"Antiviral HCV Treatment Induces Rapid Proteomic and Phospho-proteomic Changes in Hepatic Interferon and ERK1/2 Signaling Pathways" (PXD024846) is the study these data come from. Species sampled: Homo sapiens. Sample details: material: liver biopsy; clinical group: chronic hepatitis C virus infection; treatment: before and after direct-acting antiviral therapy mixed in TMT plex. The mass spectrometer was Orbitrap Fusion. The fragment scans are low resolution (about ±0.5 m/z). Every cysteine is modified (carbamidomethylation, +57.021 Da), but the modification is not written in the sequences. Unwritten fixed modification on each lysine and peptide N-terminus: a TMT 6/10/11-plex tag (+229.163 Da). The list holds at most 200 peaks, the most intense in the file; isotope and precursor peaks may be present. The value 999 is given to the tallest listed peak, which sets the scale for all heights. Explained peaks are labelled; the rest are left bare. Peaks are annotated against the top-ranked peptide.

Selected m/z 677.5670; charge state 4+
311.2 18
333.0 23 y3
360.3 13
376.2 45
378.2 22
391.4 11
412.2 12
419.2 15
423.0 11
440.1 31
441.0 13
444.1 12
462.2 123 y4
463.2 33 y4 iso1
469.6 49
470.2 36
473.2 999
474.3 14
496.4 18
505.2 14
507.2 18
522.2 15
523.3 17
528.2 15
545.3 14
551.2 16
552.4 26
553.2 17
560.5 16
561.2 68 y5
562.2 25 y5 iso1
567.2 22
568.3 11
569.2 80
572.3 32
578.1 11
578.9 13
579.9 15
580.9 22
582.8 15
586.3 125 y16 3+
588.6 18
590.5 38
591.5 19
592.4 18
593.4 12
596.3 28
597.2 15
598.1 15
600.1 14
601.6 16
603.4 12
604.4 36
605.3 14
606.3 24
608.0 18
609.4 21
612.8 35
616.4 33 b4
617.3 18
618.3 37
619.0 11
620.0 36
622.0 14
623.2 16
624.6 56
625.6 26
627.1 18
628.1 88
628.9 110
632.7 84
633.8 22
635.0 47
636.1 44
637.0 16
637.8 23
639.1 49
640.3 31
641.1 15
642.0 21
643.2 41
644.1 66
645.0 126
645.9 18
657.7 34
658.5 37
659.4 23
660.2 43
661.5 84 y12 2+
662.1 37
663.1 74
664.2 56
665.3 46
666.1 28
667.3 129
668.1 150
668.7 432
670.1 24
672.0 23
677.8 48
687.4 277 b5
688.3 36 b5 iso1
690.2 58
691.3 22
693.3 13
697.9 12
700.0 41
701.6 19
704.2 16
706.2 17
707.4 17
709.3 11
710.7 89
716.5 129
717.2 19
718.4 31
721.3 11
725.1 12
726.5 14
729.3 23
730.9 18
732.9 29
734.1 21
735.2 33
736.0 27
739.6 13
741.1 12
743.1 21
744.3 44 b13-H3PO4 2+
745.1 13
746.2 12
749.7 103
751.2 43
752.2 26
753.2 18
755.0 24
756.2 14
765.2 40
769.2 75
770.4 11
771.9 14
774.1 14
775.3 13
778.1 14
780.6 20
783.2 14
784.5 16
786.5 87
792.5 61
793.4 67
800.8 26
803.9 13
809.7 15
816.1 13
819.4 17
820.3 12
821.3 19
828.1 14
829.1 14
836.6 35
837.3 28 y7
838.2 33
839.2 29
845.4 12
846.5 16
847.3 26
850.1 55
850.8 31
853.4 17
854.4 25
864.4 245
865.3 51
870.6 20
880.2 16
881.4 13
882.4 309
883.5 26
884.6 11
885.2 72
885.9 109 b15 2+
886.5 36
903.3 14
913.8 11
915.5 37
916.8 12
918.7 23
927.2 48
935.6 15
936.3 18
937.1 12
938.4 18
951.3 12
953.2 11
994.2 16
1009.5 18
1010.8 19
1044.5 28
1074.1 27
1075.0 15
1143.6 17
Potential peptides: {"EEGAAPS[+79.9663]PTHVAELATM[+15.9949]EVESAR": 0.80, "EEGAAPSPT[+79.9663]HVAELATM[+15.9949]EVESAR": 0.20}
The doubt is over which residue is modified.
Organism: Homo sapiens